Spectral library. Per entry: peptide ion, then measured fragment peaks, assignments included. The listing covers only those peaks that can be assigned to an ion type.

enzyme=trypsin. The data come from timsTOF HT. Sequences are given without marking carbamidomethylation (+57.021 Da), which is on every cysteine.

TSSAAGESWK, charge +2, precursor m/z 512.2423
835.396 <100> "y_8"
677.325 <59> "y_6"
748.364 <43> "y_7"
606.291 <42> "y_5"
409.195 <12> "y_8-H2O++"
817.393 <12> "y_8-H2O"
420.220 <12> "y_3"
922.428 <11> "y_9"
904.414 <8> "y_9-H2O"
1023.476 <6> "p"
549.266 <5> "y_4"
418.203 <3> "y_8++"
418.193 <3> "b_5"
258.109 <3> "b_3-H2O"
333.192 <3> "y_2"
329.142 <3> "b_4-H2O"
503.229 <2> "p-H2O++"
339.171 <2> "y_6++"
531.259 <2> "y_4-H2O"
604.249 <1> "b_7"
Confidence: very strong

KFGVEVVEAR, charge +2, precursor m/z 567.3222
1133.635 <100> "p"
858.468 <30> "y_8"
1005.536 <18> "y_9"
702.377 <16> "y_6"
573.336 <7> "y_5"
801.445 <5> "y_7"
404.262 <4> "a_4"
474.265 <3> "y_4"
246.154 <3> "y_2"
561.302 <2> "b_5"
432.258 <2> "b_4"
684.370 <2> "y_6-H2O"
533.308 <2> "a_5"
888.485 <1> "b_8"
358.171 <1> "y_3-NH3"
258.164 <1> "b_2-H2O"
Confidence: very strong

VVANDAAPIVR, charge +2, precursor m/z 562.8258
926.504 <100> "y_9"
741.429 <35> "y_7"
855.468 <32> "y_8"
484.322 <31> "y_4"
626.399 <30> "y_6"
555.363 <30> "y_5"
1025.574 <15> "y_10"
908.492 <6> "y_9-H2O"
504.780 <3> "y_10-NH3++"
553.269 <3> "b_6-NH3"
Confidence: very strong

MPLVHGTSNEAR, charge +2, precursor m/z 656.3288
1311.650 <100> "p"
871.404 <25> "y_8"
590.809 <17> "y_11++"
734.341 <11> "y_7"
342.185 <6> "b_3"
441.251 <4> "b_4"
550.315 <3> "a_5"
485.733 <3> "y_9++"
578.318 <2> "b_5"
677.315 <2> "y_6"
853.390 <2> "y_8-H2O"
1066.505 <2> "b_10"
736.380 <1> "b_7"
970.464 <1> "y_9"
Confidence: very strong